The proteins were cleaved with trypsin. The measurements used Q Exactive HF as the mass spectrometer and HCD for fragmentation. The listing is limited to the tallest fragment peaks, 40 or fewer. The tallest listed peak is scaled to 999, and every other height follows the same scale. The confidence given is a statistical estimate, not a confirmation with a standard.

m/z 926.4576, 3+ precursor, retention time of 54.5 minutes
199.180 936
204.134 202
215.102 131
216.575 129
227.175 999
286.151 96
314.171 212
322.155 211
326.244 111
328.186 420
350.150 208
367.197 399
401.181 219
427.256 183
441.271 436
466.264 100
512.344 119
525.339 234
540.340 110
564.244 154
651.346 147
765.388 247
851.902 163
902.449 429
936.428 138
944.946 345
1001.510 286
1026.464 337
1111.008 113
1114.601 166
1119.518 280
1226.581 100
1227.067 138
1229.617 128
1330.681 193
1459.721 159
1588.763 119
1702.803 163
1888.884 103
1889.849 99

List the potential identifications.
- LLVDVWYWNEETDIVHNGQVYGK | 99%

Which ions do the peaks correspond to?
227.175 is b2, 199.180 is a2, 441.271 is b4, 902.449 is y8, 328.186 is internal LVD, 367.197 is y3, 944.946 is y16++, 1001.510 is y9, 1119.518 is y18++, 765.388 is y7, 401.181 is internal DVW, 314.171 is internal VDV, 322.155 is internal WY-CO, 350.150 is internal WY, 204.134 is y2, 1330.681 is y12, 427.256 is internal LVDV, 1114.601 is y10, 851.902 is y15++, 1702.803 is y15, 1459.721 is y13, 564.244 is internal DVWY, 651.346 is y6, 936.428 is y16-NH3++, 215.102 is internal VD, 1229.617 is y11, 512.344 is a5, 1588.763 is y14, 1111.008 is y18-NH3++, 326.244 is b3, 540.340 is b5, 1888.884 is y16, 466.264 is y4